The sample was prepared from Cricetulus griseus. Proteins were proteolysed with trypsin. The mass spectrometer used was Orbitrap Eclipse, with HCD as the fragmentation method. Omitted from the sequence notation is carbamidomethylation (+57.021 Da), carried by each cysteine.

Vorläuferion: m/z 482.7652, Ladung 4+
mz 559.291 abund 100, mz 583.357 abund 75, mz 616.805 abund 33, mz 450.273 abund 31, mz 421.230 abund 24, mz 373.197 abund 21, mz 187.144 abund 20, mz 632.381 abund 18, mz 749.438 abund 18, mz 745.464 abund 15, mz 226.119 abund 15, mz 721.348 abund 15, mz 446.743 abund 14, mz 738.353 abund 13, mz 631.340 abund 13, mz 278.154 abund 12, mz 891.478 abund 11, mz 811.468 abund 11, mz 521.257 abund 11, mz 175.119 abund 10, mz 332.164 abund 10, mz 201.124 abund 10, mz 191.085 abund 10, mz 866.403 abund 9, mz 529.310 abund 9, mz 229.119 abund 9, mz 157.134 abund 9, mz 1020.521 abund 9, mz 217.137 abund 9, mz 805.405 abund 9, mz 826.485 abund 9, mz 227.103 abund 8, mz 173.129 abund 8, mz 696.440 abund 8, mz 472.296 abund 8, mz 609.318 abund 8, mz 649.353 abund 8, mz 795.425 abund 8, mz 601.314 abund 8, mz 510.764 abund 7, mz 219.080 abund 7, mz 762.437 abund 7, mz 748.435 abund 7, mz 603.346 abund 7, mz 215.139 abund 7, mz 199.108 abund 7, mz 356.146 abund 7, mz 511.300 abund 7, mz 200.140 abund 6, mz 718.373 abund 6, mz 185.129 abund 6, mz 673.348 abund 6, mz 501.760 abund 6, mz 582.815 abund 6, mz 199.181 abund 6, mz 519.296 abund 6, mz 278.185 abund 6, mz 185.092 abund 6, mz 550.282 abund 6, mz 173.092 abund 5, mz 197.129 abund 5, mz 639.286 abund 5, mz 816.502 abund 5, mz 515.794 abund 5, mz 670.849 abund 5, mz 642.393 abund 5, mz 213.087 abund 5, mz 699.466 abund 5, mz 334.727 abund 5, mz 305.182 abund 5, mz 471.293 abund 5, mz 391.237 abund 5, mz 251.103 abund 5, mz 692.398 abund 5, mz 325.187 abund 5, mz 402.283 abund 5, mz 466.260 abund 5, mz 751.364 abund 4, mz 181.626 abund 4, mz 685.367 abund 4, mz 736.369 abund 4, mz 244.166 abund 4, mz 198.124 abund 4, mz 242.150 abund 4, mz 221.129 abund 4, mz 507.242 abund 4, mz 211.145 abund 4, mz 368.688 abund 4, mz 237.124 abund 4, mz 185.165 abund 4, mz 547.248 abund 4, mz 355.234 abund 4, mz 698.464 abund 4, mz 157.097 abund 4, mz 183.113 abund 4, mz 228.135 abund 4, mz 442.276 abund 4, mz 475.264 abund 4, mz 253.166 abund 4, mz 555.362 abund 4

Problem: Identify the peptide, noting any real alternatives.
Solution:
1. LRVDVLDPEELKSESAK | 99%

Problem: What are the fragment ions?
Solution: {"200.140": "y2-H2O", "201.124": "y2-NH3", "253.166": "b2-NH3", "305.182": "y3", "356.146": "int. PEE", "373.197": "y10 3+", "501.760": "y9-H2O 2+", "510.764": "y9 2+", "521.257": "y5", "550.282": "y10-H2O 2+", "555.362": "a5", "559.291": "y10 2+", "583.357": "b5", "616.805": "y11 2+", "631.340": "y6-H2O", "649.353": "y6", "673.348": "y12 2+", "696.440": "b6", "762.437": "y7", "811.468": "b7", "891.478": "y8", "1020.521": "y9"}

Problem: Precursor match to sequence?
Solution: m/z (calc) = 482.7638; error = +2.8 ppm.

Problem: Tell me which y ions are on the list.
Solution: y3, y5, y6, y7, y8, y9, y10, y11 and y12.

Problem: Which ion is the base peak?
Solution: At m/z 559.291 the ion is y10 2+, which denotes the last 10 residues (PEELKSESAK), charge 2+.

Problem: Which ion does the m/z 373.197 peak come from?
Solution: Identity of m/z 373.197: y10 3+ - the last 10 residues (PEELKSESAK), charge 3+.